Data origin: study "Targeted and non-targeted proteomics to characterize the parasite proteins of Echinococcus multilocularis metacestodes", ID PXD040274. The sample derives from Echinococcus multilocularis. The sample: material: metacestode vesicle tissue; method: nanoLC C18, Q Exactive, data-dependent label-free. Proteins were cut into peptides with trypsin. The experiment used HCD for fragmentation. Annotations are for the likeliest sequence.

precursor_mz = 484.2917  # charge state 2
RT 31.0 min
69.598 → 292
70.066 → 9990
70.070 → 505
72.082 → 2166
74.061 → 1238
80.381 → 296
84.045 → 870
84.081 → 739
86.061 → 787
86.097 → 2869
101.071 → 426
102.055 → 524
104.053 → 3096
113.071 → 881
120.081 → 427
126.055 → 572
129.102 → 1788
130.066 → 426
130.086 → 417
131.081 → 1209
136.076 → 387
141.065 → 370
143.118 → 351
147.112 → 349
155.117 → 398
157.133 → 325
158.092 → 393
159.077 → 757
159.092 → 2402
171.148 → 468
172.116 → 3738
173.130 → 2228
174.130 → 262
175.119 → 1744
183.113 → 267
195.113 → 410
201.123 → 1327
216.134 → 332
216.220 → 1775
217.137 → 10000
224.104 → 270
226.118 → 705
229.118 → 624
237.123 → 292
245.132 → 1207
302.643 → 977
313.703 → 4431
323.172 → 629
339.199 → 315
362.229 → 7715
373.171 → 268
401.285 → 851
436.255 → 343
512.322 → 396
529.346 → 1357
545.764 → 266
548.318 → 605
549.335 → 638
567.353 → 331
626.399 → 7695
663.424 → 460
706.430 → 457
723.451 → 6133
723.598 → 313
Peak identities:
175.119	y1 +R
401.285	y3 +LL
529.346	y4 +Q
626.399	y5 +P
313.703	y5^2+
723.451	y6 +P
362.229	y6^2+
245.132	b2 +ML
158.092	y1-NH3
512.322	y4-NH3
706.430	y6-NH3
217.137	a2
195.113	PP internal
226.118	PQ internal
323.172	PPQ internal
436.255	LPPQ internal
70.066	immonium P
84.045	immonium Q-NH3
86.097	immonium L/I
101.071	immonium Q
104.053	immonium M
Candidate sequences:
1. MLPPQLLR - near certain
PTMs: none
Molecular formula: C44H78N12O10S
Mass error: +0.4 ppm
Bond coverage: 5 of 7
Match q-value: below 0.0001
Taxon: Echinococcus multilocularis